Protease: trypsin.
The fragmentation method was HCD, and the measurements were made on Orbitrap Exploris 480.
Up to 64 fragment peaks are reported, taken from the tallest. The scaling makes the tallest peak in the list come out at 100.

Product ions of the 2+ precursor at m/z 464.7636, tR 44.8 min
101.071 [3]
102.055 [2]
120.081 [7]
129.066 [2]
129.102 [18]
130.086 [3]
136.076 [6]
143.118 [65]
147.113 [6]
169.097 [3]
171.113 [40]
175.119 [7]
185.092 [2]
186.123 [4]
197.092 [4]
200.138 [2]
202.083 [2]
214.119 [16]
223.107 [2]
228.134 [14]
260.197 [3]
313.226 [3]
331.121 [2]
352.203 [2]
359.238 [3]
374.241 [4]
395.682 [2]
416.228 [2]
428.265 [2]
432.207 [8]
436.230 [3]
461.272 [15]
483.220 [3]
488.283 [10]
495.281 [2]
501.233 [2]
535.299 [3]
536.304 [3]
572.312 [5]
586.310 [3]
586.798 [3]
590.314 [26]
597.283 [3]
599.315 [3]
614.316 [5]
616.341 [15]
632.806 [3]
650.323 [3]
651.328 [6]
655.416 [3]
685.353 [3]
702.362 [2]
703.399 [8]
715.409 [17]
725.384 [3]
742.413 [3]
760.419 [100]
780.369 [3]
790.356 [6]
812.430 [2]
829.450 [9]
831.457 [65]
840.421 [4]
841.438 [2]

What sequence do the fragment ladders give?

With a charge of 2+, the precursor at m/z 464.7636 amounts to 927.513 Da as a neutral molecule.

y series | from C-terminus | start H2O + H+ (19.018):
y1 175.119: +156.101 = R
y3 359.238: +184.119 = a gap that could be A + L/I
y4 488.283: +129.045 = E
y5 616.341: +128.058 = Q
y6 715.409: +99.068 = V
y7 829.450: +114.041 = N
From the final y ion to the full peptide (MH+): 99.07 = V

That gives VNVQE[gap 184.119]R; these steps do not settle the rest.

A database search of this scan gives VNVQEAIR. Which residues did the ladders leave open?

AI accounts for the 184.119 gap (calc. 184.121).
Its calculated mass is 927.514 Da, and the precursor gives 927.513.

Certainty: secure, 99%
Annotated peaks:
ion	m/z
y1	175.119
y3	359.238
y4	488.283
y5	616.341
y6	715.409
y7	829.450
b2	214.119
y5-NH3	599.315
y7-NH3	812.430
b2-NH3	197.092
a2	186.123
immonium Q	101.071
immonium E	102.055